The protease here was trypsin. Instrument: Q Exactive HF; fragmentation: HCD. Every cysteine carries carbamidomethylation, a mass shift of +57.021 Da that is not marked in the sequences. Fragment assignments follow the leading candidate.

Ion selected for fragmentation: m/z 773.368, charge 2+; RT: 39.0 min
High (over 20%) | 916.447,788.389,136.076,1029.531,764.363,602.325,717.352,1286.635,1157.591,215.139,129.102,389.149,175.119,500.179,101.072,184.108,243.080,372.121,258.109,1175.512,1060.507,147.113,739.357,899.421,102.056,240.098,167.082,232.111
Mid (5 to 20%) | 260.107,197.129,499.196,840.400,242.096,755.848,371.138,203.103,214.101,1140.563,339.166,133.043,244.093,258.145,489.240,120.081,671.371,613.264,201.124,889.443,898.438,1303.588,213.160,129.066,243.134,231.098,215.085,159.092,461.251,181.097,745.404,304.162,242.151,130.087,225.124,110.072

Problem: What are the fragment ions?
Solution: 175.12 is y1, 304.16 is y2, 489.24 is y4, 602.33 is y5, 717.35 is y6, 788.39 is y7, 916.45 is y8, 1029.53 is y9, 1157.59 is y10, 1286.64 is y11, 260.11 is b2, 389.15 is b3, 898.44 is y8-H2O, 899.42 is y8-NH3, 1140.56 is y10-NH3, 242.10 is b2-H2O, 243.08 is b2-NH3, 371.14 is b3-H2O, 372.12 is b3-NH3, 499.20 is b4-H2O, 500.18 is b4-NH3, 613.26 is b5-NH3, 101.07 is a1, 232.11 is a2, 764.36 is parent-H2O++, 240.10 is internal-EQ-H2O, 242.15 is internal-QL, 258.11 is internal-EQ, 102.06 is immonium E

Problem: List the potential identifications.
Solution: QMEQLQADLNAER
Reliability: 99%